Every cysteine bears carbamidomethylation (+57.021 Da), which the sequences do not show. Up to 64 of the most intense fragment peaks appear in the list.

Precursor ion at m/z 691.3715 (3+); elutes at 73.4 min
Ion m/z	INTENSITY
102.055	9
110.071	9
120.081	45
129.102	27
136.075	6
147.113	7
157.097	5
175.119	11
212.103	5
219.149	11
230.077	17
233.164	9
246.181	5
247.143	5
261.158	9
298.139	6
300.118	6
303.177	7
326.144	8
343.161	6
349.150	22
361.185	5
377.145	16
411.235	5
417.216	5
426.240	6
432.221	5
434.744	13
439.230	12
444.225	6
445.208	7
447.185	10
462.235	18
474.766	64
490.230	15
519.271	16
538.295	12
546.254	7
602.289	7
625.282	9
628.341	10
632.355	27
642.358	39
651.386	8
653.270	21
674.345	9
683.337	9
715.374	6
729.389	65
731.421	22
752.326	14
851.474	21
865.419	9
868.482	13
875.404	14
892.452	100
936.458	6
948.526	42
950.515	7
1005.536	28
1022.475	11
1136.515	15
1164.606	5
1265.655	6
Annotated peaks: Imm-E at 102.055, Imm-H at 110.071, a2 at 129.102, b2 at 157.097, y1 at 175.119, internal PNN at 326.144, y7++ at 426.240, internal PNNI at 439.230, y8++ at 474.766, internal PNNIV at 538.295, internal PNNIVI at 651.386, y7 at 851.474, y8 at 948.526, y10 at 1164.606, y11 at 1265.655
Best match: GVPNNIVITSEPPSELHIR
Confidence: 0.90
Other contenders: none in contention
Mods: none | Theoretical neutral mass: 2071.1062 Da | Mass error: -6.5 ppm | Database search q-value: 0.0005 | Order taken from the database: G1-V2, P3-I8, S10-E11, P13-I18
Likely co-fragmented peptide: GGDFLYSPIEQR [z=2] - b3 at 230.077, y2 at 303.177, b4 at 377.145, y3 at 432.221, b5 at 490.230, y5 at 642.358, y6 at 729.389, y7 at 892.452, y8 at 1005.536

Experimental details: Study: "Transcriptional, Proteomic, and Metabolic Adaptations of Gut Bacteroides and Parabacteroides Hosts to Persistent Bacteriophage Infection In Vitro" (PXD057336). Cleaved with trypsin. Instrument: Orbitrap Exploris 480; fragmentation: HCD.